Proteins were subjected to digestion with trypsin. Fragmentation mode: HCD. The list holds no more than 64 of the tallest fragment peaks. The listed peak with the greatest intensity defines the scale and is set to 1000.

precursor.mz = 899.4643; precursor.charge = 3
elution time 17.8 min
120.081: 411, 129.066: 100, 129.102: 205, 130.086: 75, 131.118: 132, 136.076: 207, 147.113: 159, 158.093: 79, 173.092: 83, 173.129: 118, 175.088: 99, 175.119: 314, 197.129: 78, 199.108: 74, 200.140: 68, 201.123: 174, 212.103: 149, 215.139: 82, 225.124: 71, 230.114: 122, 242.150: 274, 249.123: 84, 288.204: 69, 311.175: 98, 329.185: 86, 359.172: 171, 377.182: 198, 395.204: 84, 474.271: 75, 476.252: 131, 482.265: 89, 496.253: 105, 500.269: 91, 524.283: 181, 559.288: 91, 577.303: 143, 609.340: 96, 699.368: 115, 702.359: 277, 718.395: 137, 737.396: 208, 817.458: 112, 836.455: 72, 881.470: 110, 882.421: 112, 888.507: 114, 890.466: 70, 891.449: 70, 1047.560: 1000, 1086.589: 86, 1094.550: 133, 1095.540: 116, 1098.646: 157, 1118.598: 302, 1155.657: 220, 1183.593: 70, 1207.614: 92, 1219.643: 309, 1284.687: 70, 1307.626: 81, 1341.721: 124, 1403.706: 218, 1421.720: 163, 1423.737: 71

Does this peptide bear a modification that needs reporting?
Yes - oxidation on W13.

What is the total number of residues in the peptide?
24 residues in total.

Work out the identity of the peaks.
175.119  y1
395.204  y3
496.253  y4
609.340  y5
737.396  y6
836.455  y7
1047.560  y9
524.283  y9^2
1118.598  y10
1219.643  y11
1421.720  y12
249.123  b2
377.182  b3
476.252  b4
577.303  b5
158.093  y1-NH3
1403.706  y12-H2O
702.359  y12-H2O^2
359.172  b3-H2O
559.288  b5-H2O
173.092  TA internal
173.129  VT-CO internal
197.129  LT-H2O internal
199.108  TP internal
201.123  VT internal
212.103  PN internal
215.139  LT internal
230.114  TQ internal
242.150  QL internal
311.175  PNV internal
329.185  TQV internal
500.269  PTSLT internal
120.081  F immonium
136.076  Y immonium

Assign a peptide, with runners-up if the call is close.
{"FTQVTPTSLTAQW(ox)TAPNVQLTGYR": "90%"}

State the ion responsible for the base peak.
m/z 1047.560 = y9; the last 9 residues (PNVQLTGYR), charge 1+.